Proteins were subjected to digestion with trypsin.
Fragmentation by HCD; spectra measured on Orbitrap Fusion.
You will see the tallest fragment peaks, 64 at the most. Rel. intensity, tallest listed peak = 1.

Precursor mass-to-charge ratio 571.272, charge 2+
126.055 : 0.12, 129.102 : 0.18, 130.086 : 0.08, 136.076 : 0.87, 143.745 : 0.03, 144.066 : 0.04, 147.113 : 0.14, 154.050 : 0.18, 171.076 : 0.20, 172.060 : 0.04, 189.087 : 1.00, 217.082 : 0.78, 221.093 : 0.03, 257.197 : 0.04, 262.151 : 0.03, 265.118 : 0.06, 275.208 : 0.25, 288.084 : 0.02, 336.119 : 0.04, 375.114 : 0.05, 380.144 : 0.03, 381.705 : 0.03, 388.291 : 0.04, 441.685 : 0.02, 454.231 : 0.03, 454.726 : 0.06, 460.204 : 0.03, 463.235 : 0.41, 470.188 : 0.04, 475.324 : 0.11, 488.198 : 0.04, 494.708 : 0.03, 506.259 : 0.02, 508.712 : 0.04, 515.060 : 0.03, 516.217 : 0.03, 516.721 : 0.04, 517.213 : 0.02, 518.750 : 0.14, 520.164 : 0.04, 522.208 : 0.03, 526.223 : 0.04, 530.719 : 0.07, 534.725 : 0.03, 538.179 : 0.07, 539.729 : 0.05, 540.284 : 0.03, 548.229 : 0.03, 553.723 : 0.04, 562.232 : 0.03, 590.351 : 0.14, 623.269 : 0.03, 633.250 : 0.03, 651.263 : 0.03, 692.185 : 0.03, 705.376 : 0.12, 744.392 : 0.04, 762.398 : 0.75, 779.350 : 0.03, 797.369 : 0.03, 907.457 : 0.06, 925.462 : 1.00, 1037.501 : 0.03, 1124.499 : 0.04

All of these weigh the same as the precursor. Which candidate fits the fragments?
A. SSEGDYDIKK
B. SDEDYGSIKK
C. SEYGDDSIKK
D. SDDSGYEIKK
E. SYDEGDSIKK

SEYGDDSIKK, labeled C.

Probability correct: 99%
Interpreted peaks: 129.10 y1-H2O, 130.09 y1-NH3, 136.08 Imm-Y, 147.11 y1, 189.09 a2, 217.08 b2, 221.09 int. YG, 257.20 y2-H2O, 275.21 y2, 288.08 int. GDD, 336.12 int. YGD, 375.11 int. GDDS, 380.14 b3, 381.71 y7²⁺, 388.29 y3, 454.23 y8-H2O²⁺, 454.73 y8-NH3²⁺, 463.24 y8²⁺, 475.32 y4, 518.75 y9-H2O²⁺, 590.35 y5, 705.38 y6, 744.39 y7-H2O, 762.40 y7, 907.46 y8-H2O, 925.46 y8